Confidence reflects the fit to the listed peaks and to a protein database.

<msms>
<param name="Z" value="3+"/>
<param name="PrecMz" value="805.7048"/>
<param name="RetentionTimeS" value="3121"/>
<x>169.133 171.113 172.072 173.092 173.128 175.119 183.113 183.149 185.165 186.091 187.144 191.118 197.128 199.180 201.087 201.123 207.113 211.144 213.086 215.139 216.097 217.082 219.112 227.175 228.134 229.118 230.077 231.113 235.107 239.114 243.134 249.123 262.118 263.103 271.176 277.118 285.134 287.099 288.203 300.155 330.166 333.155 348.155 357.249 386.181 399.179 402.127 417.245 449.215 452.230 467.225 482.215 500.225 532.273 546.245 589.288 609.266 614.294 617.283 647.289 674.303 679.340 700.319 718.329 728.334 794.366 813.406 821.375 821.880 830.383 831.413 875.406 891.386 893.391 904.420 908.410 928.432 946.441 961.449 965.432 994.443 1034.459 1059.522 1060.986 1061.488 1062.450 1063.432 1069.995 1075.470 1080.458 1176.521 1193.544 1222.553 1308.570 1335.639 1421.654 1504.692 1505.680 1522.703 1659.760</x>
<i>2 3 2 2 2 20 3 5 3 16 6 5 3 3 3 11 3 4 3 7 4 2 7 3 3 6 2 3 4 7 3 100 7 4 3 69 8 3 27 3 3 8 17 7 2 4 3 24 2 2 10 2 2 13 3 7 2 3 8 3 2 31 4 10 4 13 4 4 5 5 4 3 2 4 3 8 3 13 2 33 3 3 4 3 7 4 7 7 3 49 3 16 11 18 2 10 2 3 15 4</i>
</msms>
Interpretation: FEAFNFHTIDIN[Deamidated]GNDFDEIR
Certainty: confident, 99%
PTMs: deamidation on N12
Elemental formula: C109H151N27O36
Theoretical neutral mass: 2414.0815 Da
Share of listed intensity explained: 81%
Backbone bonds with an ion: 17 of 19
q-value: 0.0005
Species: Roseburia intestinalis
Stretches of unproven order: F1-E2, F4-N5
Fragment matches:
| m/z | ion |
|---|---|
| 175.119 | y1+ |
| 288.203 | y2+ |
| 417.245 | y3+ |
| 532.273 | y4+ |
| 679.340 | y5+ |
| 794.366 | y6+ |
| 908.410 | y7+ |
| 965.432 | y8+ |
| 1080.458 | y9+ |
| 1193.544 | y10+ |
| 1308.570 | y11+ |
| 1421.654 | y12+ |
| 1522.703 | y13+ |
| 1659.760 | y14+ |
| 830.383 | y14++ |
| 1069.995 | y18++ |
| 277.118 | b2+ |
| 348.155 | b3+ |
| 609.266 | b5+ |
| 893.391 | b7+ |
| 994.443 | b8+ |
| 1222.553 | b10+ |
| 1335.639 | b11+ |
| 271.176 | y2-NH3+ |
| 891.386 | y7-NH3+ |
| 1062.450 | y9-H2O+ |
| 1063.432 | y9-NH3+ |
| 1176.521 | y10-NH3+ |
| 1504.692 | y13-H2O+ |
| 1505.680 | y13-NH3+ |
| 821.375 | y14-H2O++ |
| 1060.986 | y18-H2O++ |
| 1061.488 | y18-NH3++ |
| 249.123 | a2+ |
| 172.072 | internal-GN |
| 173.092 | internal-EA-CO |
| 187.144 | internal-TI-CO |
| 191.118 | internal-AF-CO |
| 197.128 | internal-TI-H2O |
| 201.087 | internal-EA |
| 201.123 | internal-ID-CO |
| 215.139 | internal-TI |
| 219.112 | internal-AF |
| 229.118 | internal-ID |
| 230.077 | internal-ND |
| 235.107 | internal-DF-CO |
| 239.114 | internal-HT |
| 243.134 | internal-EI |
| 262.118 | internal-FN |
| 263.103 | internal-DF |
| 285.134 | internal-FH |
| 287.099 | internal-N[Deamidated]GN |
| 330.166 | internal-TID |
| 333.155 | internal-AFN |
| 386.181 | internal-FHT |
| 399.179 | internal-NFH |
| 402.127 | internal-N[Deamidated]GND |
| 467.225 | internal-HTID |
| 500.225 | internal-NFHT |
| 546.245 | internal-FNFH |
| 821.880 | y14-H2O++ isotope |

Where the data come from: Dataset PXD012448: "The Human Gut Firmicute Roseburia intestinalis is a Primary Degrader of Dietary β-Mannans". The sample material stems from Roseburia intestinalis L1-82. Sample details: strain: L1-82; genome: PRJNA30005; medium: YCFA with 0.5% glucose; time: mid-exponential phase. Protease for the digest: trypsin. Fragment spectra were generated by HCD and measured on Q Exactive.